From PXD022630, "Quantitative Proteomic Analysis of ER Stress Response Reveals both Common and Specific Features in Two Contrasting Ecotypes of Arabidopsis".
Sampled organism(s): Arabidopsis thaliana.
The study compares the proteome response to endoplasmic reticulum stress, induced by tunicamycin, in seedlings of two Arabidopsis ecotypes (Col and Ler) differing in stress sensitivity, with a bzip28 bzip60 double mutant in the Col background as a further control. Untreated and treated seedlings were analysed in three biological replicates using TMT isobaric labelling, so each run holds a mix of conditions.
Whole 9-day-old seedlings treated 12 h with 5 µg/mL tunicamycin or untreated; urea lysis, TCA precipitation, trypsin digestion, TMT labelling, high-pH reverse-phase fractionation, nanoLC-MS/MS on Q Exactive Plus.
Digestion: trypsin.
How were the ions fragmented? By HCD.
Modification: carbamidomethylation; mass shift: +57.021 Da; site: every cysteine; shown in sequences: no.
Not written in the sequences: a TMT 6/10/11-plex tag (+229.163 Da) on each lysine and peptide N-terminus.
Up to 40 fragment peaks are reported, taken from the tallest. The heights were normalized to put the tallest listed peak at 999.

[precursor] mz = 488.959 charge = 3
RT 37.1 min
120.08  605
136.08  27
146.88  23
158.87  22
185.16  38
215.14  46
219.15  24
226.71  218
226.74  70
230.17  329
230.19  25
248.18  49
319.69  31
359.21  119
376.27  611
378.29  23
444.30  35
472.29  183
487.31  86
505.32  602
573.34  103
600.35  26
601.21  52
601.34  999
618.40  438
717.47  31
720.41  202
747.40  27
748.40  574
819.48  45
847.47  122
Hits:
1) ELEFVLEK | 99%
Chemical formula: C63[13C]8H115N11[15N]2O19 | Calculated mass: 1463.8641 Da | Bond coverage: 7 of 7 | Observed mass: 1463.855 Da | Order taken from the database: none
Peak identities: 120.08 imm. F, 230.17 tag ion, 359.21 b1, 376.27 y1, 444.30 a2, 472.29 b2, 487.31 y2-H2O, 505.32 y2, 573.34 a3, 601.34 b3, 618.40 y3, 717.47 y4, 720.41 a4, 748.40 b4, 819.48 a5, 847.47 b5